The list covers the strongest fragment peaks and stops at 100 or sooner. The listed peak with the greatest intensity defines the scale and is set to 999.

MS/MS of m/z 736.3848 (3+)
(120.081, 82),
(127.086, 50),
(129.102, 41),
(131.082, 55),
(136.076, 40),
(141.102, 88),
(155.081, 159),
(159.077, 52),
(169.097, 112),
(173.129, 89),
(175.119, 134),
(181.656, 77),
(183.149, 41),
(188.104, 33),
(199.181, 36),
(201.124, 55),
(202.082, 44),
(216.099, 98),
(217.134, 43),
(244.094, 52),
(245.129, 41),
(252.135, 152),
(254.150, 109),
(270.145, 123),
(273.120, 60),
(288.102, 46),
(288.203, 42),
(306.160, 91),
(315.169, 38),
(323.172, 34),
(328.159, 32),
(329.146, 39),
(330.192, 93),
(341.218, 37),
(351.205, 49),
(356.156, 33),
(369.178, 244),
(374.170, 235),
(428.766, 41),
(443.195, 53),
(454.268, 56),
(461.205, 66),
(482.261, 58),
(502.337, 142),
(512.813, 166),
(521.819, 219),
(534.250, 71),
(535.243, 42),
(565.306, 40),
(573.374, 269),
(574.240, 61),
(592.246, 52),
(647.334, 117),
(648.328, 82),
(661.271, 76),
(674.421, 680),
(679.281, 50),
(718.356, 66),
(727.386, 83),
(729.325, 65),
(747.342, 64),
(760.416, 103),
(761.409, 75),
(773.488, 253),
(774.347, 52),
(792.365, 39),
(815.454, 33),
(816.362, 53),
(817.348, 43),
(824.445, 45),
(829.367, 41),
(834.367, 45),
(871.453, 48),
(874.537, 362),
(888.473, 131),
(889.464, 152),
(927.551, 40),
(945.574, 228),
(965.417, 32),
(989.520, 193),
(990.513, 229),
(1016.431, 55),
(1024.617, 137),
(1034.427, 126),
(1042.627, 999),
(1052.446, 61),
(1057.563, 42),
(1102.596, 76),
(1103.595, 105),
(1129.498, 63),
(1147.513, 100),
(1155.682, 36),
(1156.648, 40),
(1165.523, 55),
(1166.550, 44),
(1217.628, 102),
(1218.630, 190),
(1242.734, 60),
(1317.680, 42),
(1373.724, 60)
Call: SANTPFESMSLPATVTATLLR (99%)
Modifications: none
Formula: C96H159N25O32S
Calculated monoisotopic mass: 2206.1304 Da
Explained intensity: 58%
Protein: Dihydroorotase (pyrC, P9WHL3)
Position in protein: 398-418
Measured neutral mass: 2206.133 Da
Fragment ions: y1 +R = 175.12, y2 +L = 288.20, y4 +TL = 502.34, y5 +A = 573.37, y6 +T = 674.42, y7 +V = 773.49, y8 +T = 874.54, y9 +A = 945.57, y10 +P = 1042.63, y10++ = 521.82, y12 +SL = 1242.73, b2 +SA = 159.08, b3 +N = 273.12, b4 +T = 374.17, b7 +PFE = 747.34, b8 +S = 834.37, b9 +M = 965.42, b10 +S = 1052.45, b11 +L = 1165.52, y8-H2O++ = 428.77, y10-H2O = 1024.62, y10-H2O++ = 512.81, b4-H2O = 356.16, b7-H2O = 729.33, b8-H2O = 816.36, b8-NH3 = 817.35, b10-H2O = 1034.43, b11-H2O = 1147.51, a2 = 131.08, a3 = 245.13, PA-CO internal = 141.10, PA internal = 169.10, SL-CO internal = 173.13, NT-CO internal = 188.10, SL internal = 201.12, NT internal = 216.10, PAT-H2O internal = 252.14, PAT internal = 270.15, PFES internal = 461.21, PFESM internal = 592.25, PFESMS internal = 679.28, imm. F = 120.08

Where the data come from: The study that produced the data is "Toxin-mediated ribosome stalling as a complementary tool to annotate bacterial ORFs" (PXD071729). Sample origin: Mycobacterium tuberculosis H37Rv. Peptides were produced with trypsin as the protease. The mass spectrometer was Orbitrap Eclipse.